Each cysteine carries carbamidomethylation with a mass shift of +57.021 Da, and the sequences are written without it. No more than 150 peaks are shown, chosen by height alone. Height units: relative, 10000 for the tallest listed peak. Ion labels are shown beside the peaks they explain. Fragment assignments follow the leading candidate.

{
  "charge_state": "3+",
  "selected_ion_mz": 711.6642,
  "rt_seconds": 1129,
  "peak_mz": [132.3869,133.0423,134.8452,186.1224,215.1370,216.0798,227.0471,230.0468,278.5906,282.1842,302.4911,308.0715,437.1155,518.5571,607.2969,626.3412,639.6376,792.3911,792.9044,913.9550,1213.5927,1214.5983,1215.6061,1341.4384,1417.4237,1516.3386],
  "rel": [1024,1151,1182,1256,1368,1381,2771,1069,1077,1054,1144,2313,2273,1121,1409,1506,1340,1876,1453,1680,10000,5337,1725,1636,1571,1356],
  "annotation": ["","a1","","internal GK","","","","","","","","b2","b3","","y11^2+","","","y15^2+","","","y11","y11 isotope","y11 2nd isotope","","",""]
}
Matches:
1) CM(+15.99)ELANGKPQIRSGPECGL	toss-up, 60%
Neutral mass: 2131.971 Da

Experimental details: The biological material was derived from Mus musculus. Sample conditions: strain: HEK293T (expression host); material: purified recombinant ADAMTSL2-Myc-6xHis protein. Protease for the digest: chymotrypsin. The fragmentation method was HCD, and the measurements were made on Q Exactive.